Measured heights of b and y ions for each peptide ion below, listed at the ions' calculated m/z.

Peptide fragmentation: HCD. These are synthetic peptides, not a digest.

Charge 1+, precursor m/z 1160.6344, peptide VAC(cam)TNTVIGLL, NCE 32
'171.113': 220 [b2] | '331.143': 793 [b3] | '432.191': 248 [b4] | '546.234': 298 [b5] | '647.282': 1000 [b6] |
'746.350': 439 [b7] | '916.456': 108 [b9]

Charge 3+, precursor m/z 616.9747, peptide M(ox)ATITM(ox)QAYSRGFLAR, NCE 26
'219.080': 453 [b2] | '320.127': 126 [b3] | '485.267': 32 [y8 2+] | '520.785': 41 [y9 2+] | '584.815': 109 [y10 2+] |
'658.332': 157 [y11 2+] | '708.856': 760 [y12 2+] | '765.398': 658 [y13 2+] | '815.922': 1000 [y14 2+] | '851.441': 232 [y15 2+]

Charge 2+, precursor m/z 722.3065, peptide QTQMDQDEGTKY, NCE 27
'182.081': 179 [y1] | '230.114': 364 [b2] | '310.176': 541 [y2] | '358.172': 147 [b3] | '411.224': 119 [y3] |
'420.690': 10 [y7 2+] | '468.245': 508 [y4] | '478.204': 12 [y8 2+] | '489.213': 45 [b4] | '543.724': 36 [y9 2+] |
'597.288': 376 [y5] | '604.240': 68 [b5] | '607.753': 105 [y10 2+] | '631.770': 110 [b11 2+] | '658.277': 46 [y11 2+] |
'712.315': 406 [y6] | '732.298': 17 [b6] | '840.373': 398 [y7] | '847.325': 27 [b7] | '955.400': 1000 [y8] |
'976.368': 22 [b8] | '1033.389': 28 [b9] | '1086.441': 755 [y9] | '1134.437': 31 [b10] | '1214.499': 388 [y10] |
'1315.547': 126 [y11]

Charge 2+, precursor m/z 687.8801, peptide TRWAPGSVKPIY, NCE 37
'182.081': 73 [y1] | '258.156': 136 [b2] | '295.165': 160 [y2] | '378.693': 37 [b7 2+] | '392.218': 275 [y3] |
'444.235': 65 [b3] | '515.273': 189 [b4] | '520.313': 42 [y4] | '540.801': 341 [b10 2+] | '669.347': 78 [b6] |
'756.379': 341 [b7] | '855.447': 370 [b8] | '983.542': 1000 [b9]

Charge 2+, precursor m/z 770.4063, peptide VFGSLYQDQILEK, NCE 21
'147.113': 198 [y1] | '247.144': 580 [b2] | '276.155': 275 [y2] | '304.166': 215 [b3] | '389.239': 389 [y3] |
'391.198': 244 [b4] | '502.324': 118 [y4] | '504.282': 356 [b5] | '518.769': 61 [y8 2+] | '575.311': 58 [y9 2+] |
'618.827': 51 [y10 2+] | '630.382': 123 [y5] | '647.338': 416 [y11 2+] | '667.345': 170 [b6] | '720.872': 566 [y12 2+] |
'745.409': 353 [y6] | '795.404': 104 [b7] | '873.468': 547 [y7] | '910.430': 55 [b8] | '1036.531': 1000 [y8] |
'1038.489': 48 [b9] | '1149.615': 276 [y9] | '1151.573': 105 [b10] | '1236.647': 134 [y10] | '1264.657': 74 [b11] |
'1293.668': 656 [y11] | '1393.700': 68 [b12] | '1440.737': 24 [y12]

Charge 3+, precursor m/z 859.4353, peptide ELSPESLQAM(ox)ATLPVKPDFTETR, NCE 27
'175.119': 33 [y1] | '243.134': 265 [b2] | '276.167': 128 [y2] | '330.166': 130 [b3] | '427.219': 33 [b4] |
'433.206': 33 [y7 2+] | '497.254': 124 [y8 2+] | '556.261': 39 [b5] | '595.314': 421 [y10 2+] | '651.856': 103 [y11 2+] |
'653.325': 114 [y5] | '702.380': 84 [y12 2+] | '737.899': 96 [y13 2+] | '756.377': 35 [b7] | '811.416': 165 [y14 2+] |
'846.935': 475 [y15 2+] | '865.405': 402 [y7] | '910.964': 618 [y16 2+] | '967.506': 352 [y17 2+] | '993.500': 98 [y8] |
'1011.022': 582 [y18 2+] | '1075.544': 271 [y19 2+] | '1092.568': 170 [y9] | '1124.070': 1000 [y20 2+] | '1167.586': 476 [y21 2+] |
'1189.621': 446 [y10] | '1302.705': 33 [y11] | '1403.753': 34 [y12]

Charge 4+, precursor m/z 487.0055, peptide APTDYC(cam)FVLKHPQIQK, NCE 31
'147.113': 220 [y1] | '169.097': 227 [b2] | '270.145': 20 [b3] | '275.171': 102 [y2] | '307.187': 1000 [y5 2+] |
'364.229': 73 [y9 3+] | '375.716': 217 [y6 2+] | '385.172': 111 [b4] | '388.255': 170 [y3] | '439.764': 196 [y7 2+] |
'466.596': 32 [y11 3+] | '496.306': 456 [y8 2+] | '516.314': 120 [y4] | '520.950': 206 [y12 3+] | '545.840': 458 [y9 2+] |
'548.235': 82 [b5] | '559.292': 126 [y13 3+] | '592.975': 288 [y14 3+] | '613.367': 820 [y5] | '619.374': 503 [y10 2+] |
'625.326': 179 [y15 3+] | '699.390': 385 [y11 2+] | '708.266': 118 [b6] | '750.426': 418 [y6] | '780.921': 328 [y12 2+] |
'838.435': 205 [y13 2+] | '855.334': 37 [b7] | '878.521': 148 [y7] | '888.959': 160 [y14 2+] | '991.605': 135 [y8] |
'1090.673': 60 [y9] | '1237.742': 18 [y10]

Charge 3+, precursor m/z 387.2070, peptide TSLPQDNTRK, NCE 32
'147.113': 58 [y1] | '189.087': 177 [b2] | '259.656': 16 [y4 2+] | '303.214': 17 [y2] | '317.169': 7 [y5 2+] |
'381.199': 74 [y6 2+] | '404.262': 36 [y3] | '429.725': 1000 [y7 2+] | '486.267': 53 [y8 2+] | '518.305': 150 [y4] |
'633.331': 411 [y5] | '761.390': 390 [y6] | '858.443': 214 [y7]

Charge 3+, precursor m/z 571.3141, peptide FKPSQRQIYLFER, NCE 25
'175.119': 10 [y1] | '226.119': 1 [y3 2+] | '276.171': 114 [b2] | '304.162': 1 [y2] | '364.192': 1 [y5 2+] |
'372.711': 1 [b6 2+] | '373.223': 1 [b3] | '436.741': 1 [b7 2+] | '451.230': 3 [y3] | '460.255': 1 [b4] |
'484.764': 1 [y7 2+] | '493.283': 4 [b8 2+] | '562.814': 8 [y8 2+] | '564.314': 5 [y4] | '574.814': 2 [b9 2+] |
'626.844': 4 [y9 2+] | '631.356': 3 [b10 2+] | '670.359': 14 [y10 2+] | '704.890': 1 [b11 2+] | '718.886': 1000 [y11 2+] |
'727.377': 8 [y5] | '769.412': 1 [b12 2+] | '782.933': 4 [y12 2+] | '840.461': 1 [y6] | '968.520': 2 [y7]